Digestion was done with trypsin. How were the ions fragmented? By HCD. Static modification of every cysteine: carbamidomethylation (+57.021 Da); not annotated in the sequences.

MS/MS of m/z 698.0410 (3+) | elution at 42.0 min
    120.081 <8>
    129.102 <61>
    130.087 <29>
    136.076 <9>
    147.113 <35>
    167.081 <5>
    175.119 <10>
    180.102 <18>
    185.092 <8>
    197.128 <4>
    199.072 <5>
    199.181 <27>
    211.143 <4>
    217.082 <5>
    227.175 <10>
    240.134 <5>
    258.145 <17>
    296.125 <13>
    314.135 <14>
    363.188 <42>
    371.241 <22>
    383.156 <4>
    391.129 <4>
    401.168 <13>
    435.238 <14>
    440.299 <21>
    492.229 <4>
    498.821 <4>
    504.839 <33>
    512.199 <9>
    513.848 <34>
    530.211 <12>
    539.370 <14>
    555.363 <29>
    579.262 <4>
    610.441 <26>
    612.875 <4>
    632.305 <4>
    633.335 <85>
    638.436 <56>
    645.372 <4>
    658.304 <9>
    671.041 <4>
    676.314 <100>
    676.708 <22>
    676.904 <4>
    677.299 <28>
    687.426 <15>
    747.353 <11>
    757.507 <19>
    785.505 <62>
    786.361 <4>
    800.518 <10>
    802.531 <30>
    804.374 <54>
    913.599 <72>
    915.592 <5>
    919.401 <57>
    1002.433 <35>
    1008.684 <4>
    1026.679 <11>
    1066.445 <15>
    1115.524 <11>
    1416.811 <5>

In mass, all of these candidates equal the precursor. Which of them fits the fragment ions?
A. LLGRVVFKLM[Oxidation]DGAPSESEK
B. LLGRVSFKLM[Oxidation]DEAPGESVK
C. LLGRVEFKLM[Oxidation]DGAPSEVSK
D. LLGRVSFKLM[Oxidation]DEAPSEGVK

A, which is LLGRVVFKLM[Oxidation]DGAPSESEK.

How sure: very high, 99%
Marked peaks: 120.081 imm F, 129.102 y1-H2O, 130.087 y1-NH3, 147.113 y1, 167.081 internal PS-H2O, 185.092 internal PS, 199.072 internal SE-H2O, 199.181 a2, 217.082 internal SE, 227.175 b2, 258.145 y2-H2O, 296.125 internal PSE-H2O, 314.135 internal PSE, 363.188 y3, 391.129 internal M[Oxidation]DGA, 401.168 internal PSES, 440.299 b4, 492.229 y4, 504.839 b9-H2O++, 513.848 b9++, 530.211 internal PSESE, 539.370 b5, 579.262 y5, 610.441 a6, 638.436 b6, 658.304 y6-H2O, 676.314 y6, 676.708 precursor-CH4SO+++, 747.353 y7, 757.507 a7, 785.505 b7, 786.361 y8-H2O, 804.374 y8, 913.599 b8, 919.401 y9, 1002.433 y10-CH4SO, 1008.684 b9-H2O, 1026.679 b9, 1066.445 y10, 1115.524 y11-CH4SO, 1416.811 b13